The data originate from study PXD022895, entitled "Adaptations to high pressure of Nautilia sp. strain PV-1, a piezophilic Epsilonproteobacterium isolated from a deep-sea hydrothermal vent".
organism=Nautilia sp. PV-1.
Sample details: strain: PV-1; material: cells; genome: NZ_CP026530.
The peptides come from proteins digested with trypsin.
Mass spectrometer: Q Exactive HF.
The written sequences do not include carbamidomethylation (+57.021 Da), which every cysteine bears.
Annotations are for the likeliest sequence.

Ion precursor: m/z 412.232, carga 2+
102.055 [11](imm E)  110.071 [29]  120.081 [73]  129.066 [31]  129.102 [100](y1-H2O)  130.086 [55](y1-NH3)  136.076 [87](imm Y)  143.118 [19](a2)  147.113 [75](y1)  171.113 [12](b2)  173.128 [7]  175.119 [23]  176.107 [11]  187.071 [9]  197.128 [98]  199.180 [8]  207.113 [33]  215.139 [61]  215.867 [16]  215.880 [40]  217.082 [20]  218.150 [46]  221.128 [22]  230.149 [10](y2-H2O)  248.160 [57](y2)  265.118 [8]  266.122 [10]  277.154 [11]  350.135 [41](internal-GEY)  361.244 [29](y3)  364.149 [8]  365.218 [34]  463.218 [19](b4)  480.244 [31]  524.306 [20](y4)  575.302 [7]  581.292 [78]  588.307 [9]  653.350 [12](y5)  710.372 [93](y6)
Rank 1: LGEYLTK
Posterior probability: 99%
Competing matches: none
Matched intensity: 47%
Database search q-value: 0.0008
Protein match: Quinone-reactive Ni/Fe-hydrogenase large chain (NAMH_0575, B9L8N3)
Position in protein: 240-246
Observed mass: 822.449 Da
Order taken from the database: none